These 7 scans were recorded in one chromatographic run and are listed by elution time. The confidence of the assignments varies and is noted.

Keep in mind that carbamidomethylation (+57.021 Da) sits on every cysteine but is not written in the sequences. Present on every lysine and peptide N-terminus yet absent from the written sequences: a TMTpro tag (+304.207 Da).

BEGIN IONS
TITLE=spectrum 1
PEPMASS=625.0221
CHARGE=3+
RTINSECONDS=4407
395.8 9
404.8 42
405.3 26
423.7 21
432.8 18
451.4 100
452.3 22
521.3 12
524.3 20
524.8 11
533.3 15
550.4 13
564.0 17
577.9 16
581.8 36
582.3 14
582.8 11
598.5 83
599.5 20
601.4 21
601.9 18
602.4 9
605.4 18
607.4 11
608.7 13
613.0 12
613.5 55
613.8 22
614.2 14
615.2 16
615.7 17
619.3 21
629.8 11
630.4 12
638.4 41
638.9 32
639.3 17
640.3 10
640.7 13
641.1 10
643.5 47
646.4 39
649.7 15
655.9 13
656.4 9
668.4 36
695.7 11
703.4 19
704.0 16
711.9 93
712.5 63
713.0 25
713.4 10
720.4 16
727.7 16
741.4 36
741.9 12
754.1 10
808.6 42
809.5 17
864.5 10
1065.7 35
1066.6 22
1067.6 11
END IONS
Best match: VQCTASNPLFK, 0.90
Elemental formula: C71[13C]14H139N17[15N]4O23S | Error: +1.1 ppm | Explained intensity: 38% | Bond coverage: 5 of 10 | Measured neutral mass: 1872.044 Da
Fragment assignments: {"432.8": "b5 2+", "451.4": "y1", "452.3": "y1 13C", "533.3": "b7 2+", "581.8": "b8 2+", "598.5": "y2", "599.5": "y2 13C", "619.3": "precursor-H2O 3+", "638.4": "b9 2+", "711.9": "b10 2+", "808.6": "y4", "809.5": "y4 13C", "864.5": "b5", "1065.7": "b7", "1066.6": "b7 13C"}

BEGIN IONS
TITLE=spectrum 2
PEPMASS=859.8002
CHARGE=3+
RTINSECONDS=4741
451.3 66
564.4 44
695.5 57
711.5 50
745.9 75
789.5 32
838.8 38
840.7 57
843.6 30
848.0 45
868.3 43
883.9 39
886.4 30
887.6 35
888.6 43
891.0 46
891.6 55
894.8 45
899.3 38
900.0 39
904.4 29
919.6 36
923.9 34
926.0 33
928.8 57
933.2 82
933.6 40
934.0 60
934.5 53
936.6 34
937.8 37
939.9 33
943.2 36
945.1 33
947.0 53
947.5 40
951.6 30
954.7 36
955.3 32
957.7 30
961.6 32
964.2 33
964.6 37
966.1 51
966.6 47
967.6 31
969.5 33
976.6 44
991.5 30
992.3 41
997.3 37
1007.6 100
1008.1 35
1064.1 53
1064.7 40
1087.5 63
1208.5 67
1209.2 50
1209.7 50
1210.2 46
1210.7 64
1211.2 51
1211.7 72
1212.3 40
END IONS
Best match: KSYECLTSCEFLK, 0.90
Elemental formula: C96[13C]21H188N20[15N]6O33S2 | Error: -0.5 ppm | Explained intensity: 21% | Bond coverage: 7 of 12 | Measured neutral mass: 2576.379 Da
Fragment assignments: {"451.3": "y1", "564.4": "y2", "695.5": "b6 2+", "711.5": "y3", "745.9": "b7 2+", "789.5": "b8 2+", "840.7": "y4", "1007.6": "b11 2+", "1064.1": "b12 2+", "1087.5": "y6"}

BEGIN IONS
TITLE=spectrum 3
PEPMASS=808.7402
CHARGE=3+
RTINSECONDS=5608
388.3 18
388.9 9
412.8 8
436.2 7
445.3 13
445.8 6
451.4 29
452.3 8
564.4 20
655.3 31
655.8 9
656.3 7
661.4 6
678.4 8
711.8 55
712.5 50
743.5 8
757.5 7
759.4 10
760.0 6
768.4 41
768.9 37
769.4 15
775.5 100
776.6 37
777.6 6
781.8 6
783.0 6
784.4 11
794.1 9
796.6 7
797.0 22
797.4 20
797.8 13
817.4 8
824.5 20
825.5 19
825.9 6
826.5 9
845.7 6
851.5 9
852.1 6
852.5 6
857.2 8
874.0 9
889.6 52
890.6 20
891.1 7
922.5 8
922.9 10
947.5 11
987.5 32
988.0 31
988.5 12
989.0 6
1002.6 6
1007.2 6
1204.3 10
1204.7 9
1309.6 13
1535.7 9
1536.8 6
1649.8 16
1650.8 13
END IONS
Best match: NANGDPVCNACGLYYK, 0.55
Measured neutral mass: 2423.199 Da
Fragment assignments: {"388.9": "b5 2+", "445.8": "y4 2+", "451.4": "y1", "452.3": "y1 13C", "661.4": "b4", "824.5": "b13 2+", "947.5": "y5", "987.5": "b15 2+"}

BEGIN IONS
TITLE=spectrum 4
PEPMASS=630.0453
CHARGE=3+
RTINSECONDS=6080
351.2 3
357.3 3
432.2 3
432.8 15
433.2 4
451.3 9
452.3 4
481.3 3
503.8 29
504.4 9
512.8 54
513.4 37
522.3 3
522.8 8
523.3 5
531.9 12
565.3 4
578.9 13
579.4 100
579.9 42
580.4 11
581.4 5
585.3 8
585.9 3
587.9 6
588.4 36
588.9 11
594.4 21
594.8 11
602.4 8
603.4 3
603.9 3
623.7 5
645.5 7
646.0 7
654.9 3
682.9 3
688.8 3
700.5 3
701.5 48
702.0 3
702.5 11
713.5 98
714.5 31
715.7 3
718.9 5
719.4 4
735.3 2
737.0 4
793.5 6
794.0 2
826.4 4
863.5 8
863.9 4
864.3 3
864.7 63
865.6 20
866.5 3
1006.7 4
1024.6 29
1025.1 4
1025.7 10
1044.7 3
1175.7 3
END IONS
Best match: no reliable match
Measured neutral mass: 1887.114 Da

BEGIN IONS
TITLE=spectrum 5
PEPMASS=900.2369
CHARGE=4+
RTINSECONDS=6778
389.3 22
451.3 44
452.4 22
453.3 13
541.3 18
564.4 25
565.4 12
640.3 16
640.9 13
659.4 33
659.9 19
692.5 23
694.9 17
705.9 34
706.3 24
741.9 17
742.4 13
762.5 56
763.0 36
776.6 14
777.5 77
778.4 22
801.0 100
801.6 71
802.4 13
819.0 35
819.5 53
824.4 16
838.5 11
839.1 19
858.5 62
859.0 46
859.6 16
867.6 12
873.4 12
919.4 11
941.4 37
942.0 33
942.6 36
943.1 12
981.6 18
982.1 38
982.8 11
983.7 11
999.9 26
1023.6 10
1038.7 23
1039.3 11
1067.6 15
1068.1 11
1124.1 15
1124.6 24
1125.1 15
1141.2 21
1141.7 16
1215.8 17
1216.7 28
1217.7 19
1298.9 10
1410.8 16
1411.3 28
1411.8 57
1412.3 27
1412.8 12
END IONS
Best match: FPGAVEGATYILLM[+15.9949]VDPDAPSRAEPTQK, 0.90
Elemental formula: C149[13C]14H259N35[15N]4O49S | Error: +3.9 ppm | Explained intensity: 37% | Bond coverage: 10 of 27 | Measured neutral mass: 3596.918 Da
Fragment assignments: {"451.3": "y1", "659.4": "b4-H2O or y9 2+", "692.5": "y16 3+", "694.9": "y10 2+", "776.6": "b5", "777.5": "y4", "778.4": "y4 13C", "801.0": "y12 2+", "858.5": "y13 2+", "942.0": "b15 2+", "981.6": "y15 2+", "999.9": "b16 2+", "1039.3": "b17-H2O 2+", "1141.2": "b19 2+", "1410.8": "b11", "1411.3": "b24 2+", "1411.8": "y23 2+"}

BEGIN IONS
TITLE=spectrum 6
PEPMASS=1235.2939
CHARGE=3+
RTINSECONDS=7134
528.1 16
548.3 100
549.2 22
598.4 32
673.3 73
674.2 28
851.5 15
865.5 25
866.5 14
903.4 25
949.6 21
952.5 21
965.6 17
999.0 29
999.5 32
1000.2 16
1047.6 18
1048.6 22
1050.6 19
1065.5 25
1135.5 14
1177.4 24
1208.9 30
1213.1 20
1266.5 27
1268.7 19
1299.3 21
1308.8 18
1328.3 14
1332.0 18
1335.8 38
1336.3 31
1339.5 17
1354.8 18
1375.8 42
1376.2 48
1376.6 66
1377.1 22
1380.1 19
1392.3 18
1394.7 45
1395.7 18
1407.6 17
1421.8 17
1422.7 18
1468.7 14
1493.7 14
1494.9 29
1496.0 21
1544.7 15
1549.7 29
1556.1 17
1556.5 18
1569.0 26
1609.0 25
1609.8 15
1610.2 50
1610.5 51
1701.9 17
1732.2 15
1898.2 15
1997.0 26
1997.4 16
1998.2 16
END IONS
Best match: unassigned
Measured neutral mass: 3702.860 Da

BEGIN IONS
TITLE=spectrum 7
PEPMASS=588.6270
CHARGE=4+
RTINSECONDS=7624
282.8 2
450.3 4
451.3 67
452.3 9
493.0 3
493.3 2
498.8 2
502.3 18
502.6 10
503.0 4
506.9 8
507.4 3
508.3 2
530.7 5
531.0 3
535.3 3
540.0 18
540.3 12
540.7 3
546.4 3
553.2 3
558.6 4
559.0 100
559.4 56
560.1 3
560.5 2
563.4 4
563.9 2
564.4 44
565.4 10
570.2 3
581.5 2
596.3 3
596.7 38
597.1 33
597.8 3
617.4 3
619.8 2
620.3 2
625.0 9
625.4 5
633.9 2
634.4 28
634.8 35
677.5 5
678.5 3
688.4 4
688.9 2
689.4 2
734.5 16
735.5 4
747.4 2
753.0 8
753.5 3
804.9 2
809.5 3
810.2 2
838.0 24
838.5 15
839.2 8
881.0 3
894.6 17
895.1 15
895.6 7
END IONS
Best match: QNELKPGSVLLLK, 0.85; alternatively FKNKEDILK, 0.05
Different peptides fit this precursor.
Elemental formula: C89[13C]21H190N20[15N]6O28 | Error: +0.8 ppm | Explained intensity: 31% | Bond coverage: 5 of 12 | Measured neutral mass: 2350.479 Da
Fragment assignments (best match): {"451.3": "y1", "452.3": "y1 13C", "546.4": "y2-H2O", "559.4": "y10 3+", "564.4": "y2", "565.4": "y2 13C", "677.5": "y3", "678.5": "y3 13C", "688.4": "b7 2+", "838.0": "b10 2+"}

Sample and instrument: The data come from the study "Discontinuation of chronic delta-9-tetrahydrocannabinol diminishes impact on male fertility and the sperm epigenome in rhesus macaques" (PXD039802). The sample was sourced from Macaca mulatta. The sample: run type: fraction series; material: seminal fluid; mixed conditions: pre-THC, moderate THC, heavy THC and post-discontinuation samples plus pooled reference. enzyme=trypsin. The data come from Orbitrap Fusion. The fragment scans are low resolution (about ±0.5 m/z).